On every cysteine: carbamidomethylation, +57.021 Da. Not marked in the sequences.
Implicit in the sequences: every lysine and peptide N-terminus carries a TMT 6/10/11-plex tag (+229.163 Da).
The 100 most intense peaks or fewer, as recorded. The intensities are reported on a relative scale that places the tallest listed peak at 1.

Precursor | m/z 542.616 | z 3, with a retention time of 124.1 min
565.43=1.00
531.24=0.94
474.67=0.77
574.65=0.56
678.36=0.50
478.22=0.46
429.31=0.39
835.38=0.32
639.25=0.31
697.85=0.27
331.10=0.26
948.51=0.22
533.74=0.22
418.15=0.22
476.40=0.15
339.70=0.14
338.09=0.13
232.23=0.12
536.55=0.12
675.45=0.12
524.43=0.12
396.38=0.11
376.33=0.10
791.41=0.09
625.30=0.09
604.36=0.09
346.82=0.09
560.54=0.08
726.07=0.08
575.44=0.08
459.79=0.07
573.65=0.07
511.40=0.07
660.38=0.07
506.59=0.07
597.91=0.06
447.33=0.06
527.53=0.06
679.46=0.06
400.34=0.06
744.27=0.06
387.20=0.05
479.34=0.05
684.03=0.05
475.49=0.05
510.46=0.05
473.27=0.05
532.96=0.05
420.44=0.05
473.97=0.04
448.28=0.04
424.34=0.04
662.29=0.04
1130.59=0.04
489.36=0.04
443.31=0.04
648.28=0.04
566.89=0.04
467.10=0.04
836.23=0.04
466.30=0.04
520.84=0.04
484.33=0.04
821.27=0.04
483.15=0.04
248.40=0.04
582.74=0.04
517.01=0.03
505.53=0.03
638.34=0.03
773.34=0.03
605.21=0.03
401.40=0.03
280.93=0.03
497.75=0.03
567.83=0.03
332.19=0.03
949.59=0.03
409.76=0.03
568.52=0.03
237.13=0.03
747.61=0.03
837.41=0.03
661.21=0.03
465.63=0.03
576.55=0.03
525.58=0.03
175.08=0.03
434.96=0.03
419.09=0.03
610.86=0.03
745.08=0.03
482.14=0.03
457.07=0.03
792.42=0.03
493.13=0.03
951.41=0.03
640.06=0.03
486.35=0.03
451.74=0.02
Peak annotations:
- 175.08: y1 +R
- 232.23: y2 +G
- 331.10: y3 +V
- 478.22: y4 +F
- 565.43: y5 +S
- 678.36: y6 +L
- 339.70: y6^2
- 791.41: y7 +I
- 396.38: y7^2
- 951.41: y8 +C
- 476.40: y8^2
- 489.36: b2 +VC
- 604.36: b3 +D
- 675.45: b4 +A
- 835.38: b5 +C
- 418.15: b5^2
- 948.51: b6 +I
- 474.67: b6^2
- 531.24: b7^2 +L
- 574.65: b8^2 +S
- 697.85: b10^2 +FV
- 560.54: y10-H2O^2
- 639.25: b9-H2O^2
- 479.34: y4 isotope
- 605.21: b3 isotope
- 679.46: y6 isotope
- 792.42: y7 isotope
- 836.23: b5 isotope
- 949.59: b6 isotope
Matches:
#1 VCDACILSFVGR - 0.99
Modifications: only the fixed ones
Molecular formula: C67[13C]4H117N18[15N]O20S2
Share of listed intensity explained: 65%
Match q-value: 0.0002
Taxon: Paratrimastix pyriformis
Stretches of unproven order: V1-C2

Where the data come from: This one is from Paratrimastix pyriformis. Recorded for this sample: material: cells; tmt channels: differential centrifugation subcellular fractions (LOPIT). Proteolytic enzyme: trypsin. Spectra were recorded on Orbitrap Fusion using CID fragmentation. Fragments were measured at unit resolution, so match them within 0.5 m/z.